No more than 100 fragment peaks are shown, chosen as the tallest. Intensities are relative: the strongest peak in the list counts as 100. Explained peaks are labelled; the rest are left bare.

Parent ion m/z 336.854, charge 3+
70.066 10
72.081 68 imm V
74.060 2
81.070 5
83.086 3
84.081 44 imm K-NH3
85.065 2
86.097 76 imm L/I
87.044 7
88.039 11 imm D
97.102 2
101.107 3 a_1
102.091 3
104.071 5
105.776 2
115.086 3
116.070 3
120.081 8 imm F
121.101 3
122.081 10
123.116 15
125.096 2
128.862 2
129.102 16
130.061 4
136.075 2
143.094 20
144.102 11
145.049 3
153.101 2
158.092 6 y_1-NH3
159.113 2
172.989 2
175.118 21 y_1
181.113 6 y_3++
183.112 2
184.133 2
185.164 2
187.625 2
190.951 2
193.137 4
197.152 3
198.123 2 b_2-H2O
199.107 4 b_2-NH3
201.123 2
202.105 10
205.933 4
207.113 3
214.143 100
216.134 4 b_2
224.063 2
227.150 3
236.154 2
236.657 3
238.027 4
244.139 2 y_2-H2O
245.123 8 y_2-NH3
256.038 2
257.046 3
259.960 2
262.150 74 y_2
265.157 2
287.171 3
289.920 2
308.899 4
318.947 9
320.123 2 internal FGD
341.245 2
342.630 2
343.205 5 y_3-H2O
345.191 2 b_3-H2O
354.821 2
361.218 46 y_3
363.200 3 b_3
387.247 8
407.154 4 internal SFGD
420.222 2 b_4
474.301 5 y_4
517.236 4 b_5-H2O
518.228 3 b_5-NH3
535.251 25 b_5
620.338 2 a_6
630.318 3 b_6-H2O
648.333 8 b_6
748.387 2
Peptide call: KSFGDLVSR
Certainty: 99%
Other possibilities: none found
Modifications: none
Calculated monoisotopic mass: 1007.5400 Da
Cleavages seen: 7 of 8
Species: Homo sapiens
Precursor neutral mass: 1007.540 Da

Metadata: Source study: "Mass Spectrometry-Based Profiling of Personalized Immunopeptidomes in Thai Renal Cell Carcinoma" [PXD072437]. The specimen is from Homo sapiens. Recorded for this sample: material: kidney tumour tissue; clinical group: renal cell carcinoma; extract: HLA class I immunopeptides (W6/32 immunoprecipitation); fraction: 1. Was there a digestion step? No, the peptides were measured without protease treatment. The mass spectrometer was Q Exactive HF.